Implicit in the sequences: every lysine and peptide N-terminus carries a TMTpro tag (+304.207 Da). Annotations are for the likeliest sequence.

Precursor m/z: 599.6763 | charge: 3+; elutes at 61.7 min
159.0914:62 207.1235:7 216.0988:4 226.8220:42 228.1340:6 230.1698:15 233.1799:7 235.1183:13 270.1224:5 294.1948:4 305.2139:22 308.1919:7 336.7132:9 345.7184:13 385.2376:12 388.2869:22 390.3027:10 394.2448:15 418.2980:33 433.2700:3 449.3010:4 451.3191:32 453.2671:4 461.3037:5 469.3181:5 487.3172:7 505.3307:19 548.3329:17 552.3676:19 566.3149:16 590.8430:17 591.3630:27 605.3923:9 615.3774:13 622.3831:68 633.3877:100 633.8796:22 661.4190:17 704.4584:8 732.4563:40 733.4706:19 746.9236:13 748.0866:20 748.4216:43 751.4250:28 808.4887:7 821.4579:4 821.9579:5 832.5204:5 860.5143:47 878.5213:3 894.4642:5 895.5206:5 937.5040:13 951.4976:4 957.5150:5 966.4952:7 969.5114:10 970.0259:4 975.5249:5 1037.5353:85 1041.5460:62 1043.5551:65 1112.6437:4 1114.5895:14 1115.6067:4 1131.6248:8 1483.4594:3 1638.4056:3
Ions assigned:
y1 451.3191
y3 622.3831
y4 751.4250
y5 937.5040
b1 418.2980
b2 505.3307
b3 633.3877
b4 732.4563
b5 860.5143
y2-NH3 548.3329
b2-H2O 487.3172
b3-H2O 615.3774
a1 390.3027
a3 605.3923
a4 704.4584
a5 832.5204
imm W 159.0914
tag ion 305.2139
Interpretation: ISQVQWEGNK [0.99]
Modifications: only the fixed ones
Theoretical neutral mass: 1796.0078 Da
Precursor mass error: -0.4 ppm
Species: Bdellovibrio bacteriovorus
Order not shown by the fragments: G8-N9

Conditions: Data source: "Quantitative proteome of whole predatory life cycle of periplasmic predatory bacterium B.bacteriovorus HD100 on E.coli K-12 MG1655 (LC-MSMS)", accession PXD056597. The sample derives from Bdellovibrio bacteriovorus HD100. Conditions of this sample: strain: HD100 and K-12 MG1655; material: cell pellet; genotype: wild type; medium: Ca/HEPES buffer. The peptides come from proteins digested with trypsin. Data were collected on Orbitrap Fusion Lumos.